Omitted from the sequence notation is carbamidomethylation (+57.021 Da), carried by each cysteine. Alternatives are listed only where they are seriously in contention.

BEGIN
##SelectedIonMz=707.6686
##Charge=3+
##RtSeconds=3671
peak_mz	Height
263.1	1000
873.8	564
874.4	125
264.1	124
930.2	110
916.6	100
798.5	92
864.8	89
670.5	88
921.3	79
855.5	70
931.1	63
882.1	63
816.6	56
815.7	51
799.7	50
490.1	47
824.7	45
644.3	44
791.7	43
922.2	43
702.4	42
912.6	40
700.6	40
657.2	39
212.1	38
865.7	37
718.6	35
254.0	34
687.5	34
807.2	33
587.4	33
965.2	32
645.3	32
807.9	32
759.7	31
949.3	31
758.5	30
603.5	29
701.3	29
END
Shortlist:
* RPSSGGGAKPNYDLDDDIPF: 99%
Molecular formula: C92H137N25O33
Precursor error: +1.4 ppm
Bond coverage: 6 of 19
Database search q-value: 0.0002
Protein match: Single-stranded DNA-binding protein (ssb, A0A2N9AS97)
Residues: 169-188
Organism: Methylorubrum extorquens
Neutral mass: 2119.984 Da
Residues whose order the peaks leave open: R1-A8, P10-D13, L14-D15, P19-F20
Assigned peaks:
263.1 y2
670.5 b8
798.5 b9
644.3 b13^2
758.5 b15^2
873.8 b17^2
930.2 b18^2
864.8 b17-H2O^2 or b17-NH3^2
799.7 b9 isotope

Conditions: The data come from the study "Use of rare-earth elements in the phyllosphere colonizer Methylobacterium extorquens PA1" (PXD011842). Sample organism: Methylorubrum extorquens PA1. Sample conditions: strain: PA1; material: bacterial cells. Proteins were subjected to digestion with trypsin. Instrument and fragmentation method: Orbitrap Fusion, HCD. Low-resolution MS/MS; allow 0.5 m/z on fragment masses.